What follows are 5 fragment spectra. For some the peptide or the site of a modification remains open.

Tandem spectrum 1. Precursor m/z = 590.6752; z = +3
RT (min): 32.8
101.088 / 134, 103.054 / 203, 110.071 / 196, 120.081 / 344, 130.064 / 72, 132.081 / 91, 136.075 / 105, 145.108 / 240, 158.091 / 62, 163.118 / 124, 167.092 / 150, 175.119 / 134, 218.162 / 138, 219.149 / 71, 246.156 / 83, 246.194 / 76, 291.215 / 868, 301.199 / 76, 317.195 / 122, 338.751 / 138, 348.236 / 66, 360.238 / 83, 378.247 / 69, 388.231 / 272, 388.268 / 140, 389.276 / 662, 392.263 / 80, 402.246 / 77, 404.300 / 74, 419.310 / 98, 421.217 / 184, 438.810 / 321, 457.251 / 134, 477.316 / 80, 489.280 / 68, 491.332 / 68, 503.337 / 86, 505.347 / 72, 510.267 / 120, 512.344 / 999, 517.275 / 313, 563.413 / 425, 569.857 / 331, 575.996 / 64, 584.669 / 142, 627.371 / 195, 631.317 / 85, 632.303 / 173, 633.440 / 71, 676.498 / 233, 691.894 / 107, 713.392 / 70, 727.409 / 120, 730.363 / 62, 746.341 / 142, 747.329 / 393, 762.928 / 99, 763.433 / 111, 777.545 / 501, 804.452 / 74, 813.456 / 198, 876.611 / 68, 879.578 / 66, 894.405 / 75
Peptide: (itraq4)-TAAEN(deam)DFVTLK(itraq4)K(itraq4) (confidence 0.98)
Chemical formula: C71[13C]9H132N17[15N]3O24
Theoretical neutral mass: 1768.9936 Da
Share of listed intensity explained: 68%
Backbone bonds with an ion: 11 of 11
Taxon: Homo sapiens
Fragment annotation:
101.088 / 134 <n/a>, 103.054 / 203 <n/a>, 110.071 / 196 <n/a>, 120.081 / 344 <Imm-F>, 130.064 / 72 <n/a>, 132.081 / 91 <n/a>, 136.075 / 105 <n/a>, 145.108 / 240 <cleaved tag>, 158.091 / 62 <n/a>, 163.118 / 124 <n/a>, 167.092 / 150 <n/a>, 175.119 / 134 <n/a>, 218.162 / 138 <a_1>, 219.149 / 71 <n/a>, 246.156 / 83 <b_1>, 246.194 / 76 <n/a>, 291.215 / 868 <y_1>, 301.199 / 76 <n/a>, 317.195 / 122 <b_2>, 338.751 / 138 <y_3++>, 348.236 / 66 <n/a>, 360.238 / 83 <a_3>, 378.247 / 69 <n/a>, 388.231 / 272 <b_3>, 388.268 / 140 <n/a>, 389.276 / 662 <y_4++>, 392.263 / 80 <n/a>, 402.246 / 77 <n/a>, 404.300 / 74 <n/a>, 419.310 / 98 <n/a>, 421.217 / 184 <n/a>, 438.810 / 321 <y_5++>, 457.251 / 134 <n/a>, 477.316 / 80 <n/a>, 489.280 / 68 <a_4>, 491.332 / 68 <n/a>, 503.337 / 86 <y_6-H2O++>, 505.347 / 72 <n/a>, 510.267 / 120 <n/a>, 512.344 / 999 <y_6++>, 517.275 / 313 <b_4>, 563.413 / 425 <y_2>, 569.857 / 331 <y_7++>, 575.996 / 64 <n/a>, 584.669 / 142 <precursor-H2O+++>, 627.371 / 195 <y_8++>, 631.317 / 85 <n/a>, 632.303 / 173 <b_5>, 633.440 / 71 <n/a>, 676.498 / 233 <y_3>, 691.894 / 107 <y_9++>, 713.392 / 70 <n/a>, 727.409 / 120 <y_10++>, 730.363 / 62 <n/a>, 746.341 / 142 <n/a>, 747.329 / 393 <b_6>, 762.928 / 99 <y_11++>, 763.433 / 111 <y_11++ 13C>, 777.545 / 501 <y_4>, 804.452 / 74 <n/a>, 813.456 / 198 <n/a>, 876.611 / 68 <y_5>, 879.578 / 66 <n/a>, 894.405 / 75 <b_7>

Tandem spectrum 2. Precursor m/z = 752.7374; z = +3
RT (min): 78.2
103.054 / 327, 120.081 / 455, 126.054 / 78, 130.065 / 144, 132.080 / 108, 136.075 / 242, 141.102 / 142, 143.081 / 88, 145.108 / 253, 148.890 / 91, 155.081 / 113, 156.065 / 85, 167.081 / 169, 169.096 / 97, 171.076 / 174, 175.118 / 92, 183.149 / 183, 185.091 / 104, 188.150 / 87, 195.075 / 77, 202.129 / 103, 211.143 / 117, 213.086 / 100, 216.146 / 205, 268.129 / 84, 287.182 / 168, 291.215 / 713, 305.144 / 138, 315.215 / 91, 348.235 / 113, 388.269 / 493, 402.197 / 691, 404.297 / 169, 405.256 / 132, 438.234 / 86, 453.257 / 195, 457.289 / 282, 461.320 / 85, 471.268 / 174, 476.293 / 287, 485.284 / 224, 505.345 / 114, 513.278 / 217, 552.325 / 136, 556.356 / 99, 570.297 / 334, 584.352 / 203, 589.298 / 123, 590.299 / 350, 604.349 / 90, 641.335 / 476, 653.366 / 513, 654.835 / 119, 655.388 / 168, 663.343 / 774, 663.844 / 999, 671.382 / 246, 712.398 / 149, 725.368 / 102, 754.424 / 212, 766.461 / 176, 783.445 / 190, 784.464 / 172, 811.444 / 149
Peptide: unknown

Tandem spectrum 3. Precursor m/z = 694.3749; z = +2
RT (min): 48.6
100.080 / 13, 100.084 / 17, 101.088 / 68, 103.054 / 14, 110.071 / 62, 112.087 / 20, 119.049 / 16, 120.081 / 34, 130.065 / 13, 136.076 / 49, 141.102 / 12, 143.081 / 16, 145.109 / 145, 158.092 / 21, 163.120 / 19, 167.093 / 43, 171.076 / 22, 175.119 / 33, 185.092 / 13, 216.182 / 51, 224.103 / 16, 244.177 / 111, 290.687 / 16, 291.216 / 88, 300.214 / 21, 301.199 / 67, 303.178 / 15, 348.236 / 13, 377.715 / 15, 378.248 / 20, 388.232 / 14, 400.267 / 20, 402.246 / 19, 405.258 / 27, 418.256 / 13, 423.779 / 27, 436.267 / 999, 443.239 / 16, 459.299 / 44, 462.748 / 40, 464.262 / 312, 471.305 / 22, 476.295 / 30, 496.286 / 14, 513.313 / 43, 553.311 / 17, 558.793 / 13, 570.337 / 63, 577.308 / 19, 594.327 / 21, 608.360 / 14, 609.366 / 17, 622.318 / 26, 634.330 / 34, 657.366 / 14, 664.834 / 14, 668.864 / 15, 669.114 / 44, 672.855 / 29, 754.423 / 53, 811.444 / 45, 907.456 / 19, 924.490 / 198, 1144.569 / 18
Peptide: (itraq4)-VGYP(ox)GPSGPLGAR (confidence 0.90)
Chemical formula: C59[13C]3H98N17[15N]O18
Theoretical neutral mass: 1386.7377 Da
Share of listed intensity explained: 73%
Backbone bonds with an ion: 10 of 12
Taxon: Homo sapiens
Fragment annotation:
100.080 / 13 <n/a>, 100.084 / 17 <n/a>, 101.088 / 68 <n/a>, 103.054 / 14 <n/a>, 110.071 / 62 <n/a>, 112.087 / 20 <Imm-R-NH3>, 119.049 / 16 <n/a>, 120.081 / 34 <n/a>, 130.065 / 13 <n/a>, 136.076 / 49 <Imm-Y>, 141.102 / 12 <n/a>, 143.081 / 16 <int. P(ox)G-CO>, 145.109 / 145 <cleaved tag>, 158.092 / 21 <y_1-NH3>, 163.120 / 19 <n/a>, 167.093 / 43 <n/a>, 171.076 / 22 <int. P(ox)G>, 175.119 / 33 <y_1>, 185.092 / 13 <int. PS>, 216.182 / 51 <a_1>, 224.103 / 16 <n/a>, 244.177 / 111 <b_1>, 290.687 / 16 <n/a>, 291.216 / 88 <n/a>, 300.214 / 21 <n/a>, 301.199 / 67 <b_2>, 303.178 / 15 <y_3>, 348.236 / 13 <n/a>, 377.715 / 15 <y_8++>, 378.248 / 20 <n/a>, 388.232 / 14 <n/a>, 400.267 / 20 <n/a>, 402.246 / 19 <n/a>, 405.258 / 27 <n/a>, 418.256 / 13 <n/a>, 423.779 / 27 <n/a>, 436.267 / 999 <a_3>, 443.239 / 16 <n/a>, 459.299 / 44 <n/a>, 462.748 / 40 <y_10++>, 464.262 / 312 <b_3>, 471.305 / 22 <n/a>, 476.295 / 30 <n/a>, 496.286 / 14 <y_5-NH3>, 513.313 / 43 <y_5>, 553.311 / 17 <y_6-NH3>, 558.793 / 13 <n/a>, 570.337 / 63 <y_6>, 577.308 / 19 <b_4>, 594.327 / 21 <n/a>, 608.360 / 14 <n/a>, 609.366 / 17 <n/a>, 622.318 / 26 <n/a>, 634.330 / 34 <b_5>, 657.366 / 14 <y_7>, 664.834 / 14 <n/a>, 668.864 / 15 <n/a>, 669.114 / 44 <n/a>, 672.855 / 29 <n/a>, 754.423 / 53 <y_8>, 811.444 / 45 <y_9>, 907.456 / 19 <y_10-NH3>, 924.490 / 198 <y_10>, 1144.569 / 18 <y_12>

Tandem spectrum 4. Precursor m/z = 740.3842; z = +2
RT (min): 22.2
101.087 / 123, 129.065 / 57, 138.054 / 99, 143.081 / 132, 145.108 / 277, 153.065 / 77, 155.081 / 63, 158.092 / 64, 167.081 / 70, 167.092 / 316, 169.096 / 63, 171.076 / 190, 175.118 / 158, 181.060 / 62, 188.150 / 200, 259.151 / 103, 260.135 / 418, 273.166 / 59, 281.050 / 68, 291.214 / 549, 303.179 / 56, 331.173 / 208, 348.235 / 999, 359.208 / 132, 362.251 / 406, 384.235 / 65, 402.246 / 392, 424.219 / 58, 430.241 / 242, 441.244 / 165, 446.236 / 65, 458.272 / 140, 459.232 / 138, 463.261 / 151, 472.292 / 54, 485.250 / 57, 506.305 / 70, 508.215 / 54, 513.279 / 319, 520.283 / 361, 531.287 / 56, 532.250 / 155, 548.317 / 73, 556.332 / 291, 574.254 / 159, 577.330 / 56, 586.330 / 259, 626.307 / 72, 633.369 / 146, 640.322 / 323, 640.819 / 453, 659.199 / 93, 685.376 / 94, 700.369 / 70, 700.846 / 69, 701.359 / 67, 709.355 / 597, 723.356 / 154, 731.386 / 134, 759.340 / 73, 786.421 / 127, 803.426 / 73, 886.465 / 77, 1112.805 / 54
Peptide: (itraq4)-DAVTYTEH(cam)AK(itraq4) (confidence 0.75); or another sequence or form (confidence 0.25)
Fragment annotation:
101.087 / 123 <n/a>, 129.065 / 57 <n/a>, 138.054 / 99 <n/a>, 143.081 / 132 <n/a>, 145.108 / 277 <cleaved tag>, 153.065 / 77 <n/a>, 155.081 / 63 <n/a>, 158.092 / 64 <n/a>, 167.081 / 70 <n/a>, 167.092 / 316 <n/a>, 169.096 / 63 <n/a>, 171.076 / 190 <n/a>, 175.118 / 158 <n/a>, 181.060 / 62 <n/a>, 188.150 / 200 <n/a>, 259.151 / 103 <n/a>, 260.135 / 418 <b_1>, 273.166 / 59 <n/a>, 281.050 / 68 <n/a>, 291.214 / 549 <y_1>, 303.179 / 56 <a_2>, 331.173 / 208 <b_2>, 348.235 / 999 <n/a>, 359.208 / 132 <n/a>, 362.251 / 406 <y_2>, 384.235 / 65 <n/a>, 402.246 / 392 <a_3>, 424.219 / 58 <n/a>, 430.241 / 242 <b_3>, 441.244 / 165 <n/a>, 446.236 / 65 <n/a>, 458.272 / 140 <n/a>, 459.232 / 138 <n/a>, 463.261 / 151 <n/a>, 472.292 / 54 <n/a>, 485.250 / 57 <n/a>, 506.305 / 70 <n/a>, 508.215 / 54 <n/a>, 513.279 / 319 <b_4-H2O>, 520.283 / 361 <n/a>, 531.287 / 56 <b_4>, 532.250 / 155 <n/a>, 548.317 / 73 <n/a>, 556.332 / 291 <y_3>, 574.254 / 159 <n/a>, 577.330 / 56 <n/a>, 586.330 / 259 <n/a>, 626.307 / 72 <n/a>, 633.369 / 146 <n/a>, 640.322 / 323 <n/a>, 640.819 / 453 <n/a>, 659.199 / 93 <n/a>, 685.376 / 94 <y_4>, 700.369 / 70 <n/a>, 700.846 / 69 <n/a>, 701.359 / 67 <n/a>, 709.355 / 597 <n/a>, 723.356 / 154 <n/a>, 731.386 / 134 <precursor-H2O++>, 759.340 / 73 <n/a>, 786.421 / 127 <y_5>, 803.426 / 73 <n/a>, 886.465 / 77 <n/a>, 1112.805 / 54 <n/a>

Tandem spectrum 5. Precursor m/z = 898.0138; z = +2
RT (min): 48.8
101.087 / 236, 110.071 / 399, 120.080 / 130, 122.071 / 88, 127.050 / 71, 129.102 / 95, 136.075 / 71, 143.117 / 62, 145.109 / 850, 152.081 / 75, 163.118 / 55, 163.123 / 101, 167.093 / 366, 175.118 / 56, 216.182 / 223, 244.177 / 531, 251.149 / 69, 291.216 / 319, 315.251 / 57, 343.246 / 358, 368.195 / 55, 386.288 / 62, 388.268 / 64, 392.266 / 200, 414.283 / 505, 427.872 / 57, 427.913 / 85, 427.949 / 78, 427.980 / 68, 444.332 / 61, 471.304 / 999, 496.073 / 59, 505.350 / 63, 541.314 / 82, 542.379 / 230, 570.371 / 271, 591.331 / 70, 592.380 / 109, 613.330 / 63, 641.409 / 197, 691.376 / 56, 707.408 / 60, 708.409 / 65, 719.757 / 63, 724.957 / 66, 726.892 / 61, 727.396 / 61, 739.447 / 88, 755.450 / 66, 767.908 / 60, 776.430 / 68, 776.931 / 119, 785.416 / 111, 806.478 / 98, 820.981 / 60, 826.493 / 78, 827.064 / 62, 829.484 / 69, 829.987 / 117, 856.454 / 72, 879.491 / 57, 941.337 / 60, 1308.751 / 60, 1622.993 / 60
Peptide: (itraq4)-VVAGVANALAH(cam)K(itraq4)YH (confidence 0.70); or (itraq4)-VVAGVANALAHK(itraq4)YH(cam) (confidence 0.05); or another sequence or form (confidence 0.25)
Too few site-determining ions to place the modification firmly.
Fragment annotation for the leading candidate:
101.087 / 236 <n/a>, 110.071 / 399 <Imm-H>, 120.080 / 130 <n/a>, 122.071 / 88 <n/a>, 127.050 / 71 <n/a>, 129.102 / 95 <n/a>, 136.075 / 71 <Imm-Y>, 143.117 / 62 <n/a>, 145.109 / 850 <cleaved tag>, 152.081 / 75 <n/a>, 163.118 / 55 <n/a>, 163.123 / 101 <n/a>, 167.093 / 366 <n/a>, 175.118 / 56 <n/a>, 216.182 / 223 <a_1>, 244.177 / 531 <b_1>, 251.149 / 69 <n/a>, 291.216 / 319 <n/a>, 315.251 / 57 <a_2>, 343.246 / 358 <b_2>, 368.195 / 55 <n/a>, 386.288 / 62 <a_3>, 388.268 / 64 <n/a>, 392.266 / 200 <n/a>, 414.283 / 505 <b_3>, 427.872 / 57 <n/a>, 427.913 / 85 <n/a>, 427.949 / 78 <n/a>, 427.980 / 68 <n/a>, 444.332 / 61 <n/a>, 471.304 / 999 <b_4>, 496.073 / 59 <n/a>, 505.350 / 63 <n/a>, 541.314 / 82 <n/a>, 542.379 / 230 <a_5>, 570.371 / 271 <b_5>, 591.331 / 70 <y_3>, 592.380 / 109 <n/a>, 613.330 / 63 <y_9++>, 641.409 / 197 <b_6>, 691.376 / 56 <y_11++>, 707.408 / 60 <n/a>, 708.409 / 65 <n/a>, 719.757 / 63 <n/a>, 724.957 / 66 <n/a>, 726.892 / 61 <y_12++>, 727.396 / 61 <y_12++ 13C>, 739.447 / 88 <n/a>, 755.450 / 66 <b_7>, 767.908 / 60 <y_13-NH3++>, 776.430 / 68 <y_13++>, 776.931 / 119 <y_13++ 13C>, 785.416 / 111 <y_4>, 806.478 / 98 <n/a>, 820.981 / 60 <n/a>, 826.493 / 78 <b_8>, 827.064 / 62 <n/a>, 829.484 / 69 <n/a>, 829.987 / 117 <n/a>, 856.454 / 72 <y_5>, 879.491 / 57 <n/a>, 941.337 / 60 <n/a>, 1308.751 / 60 <n/a>, 1622.993 / 60 <n/a>

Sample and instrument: The sample comes from Homo sapiens. Recorded for this sample: material: brain vessel tissue; groups in itraq mix: control and three intracranial aneurysm subgroups (pooled). The protease used was trypsin. The fragmentation method was HCD, and the measurements were made on LTQ Orbitrap.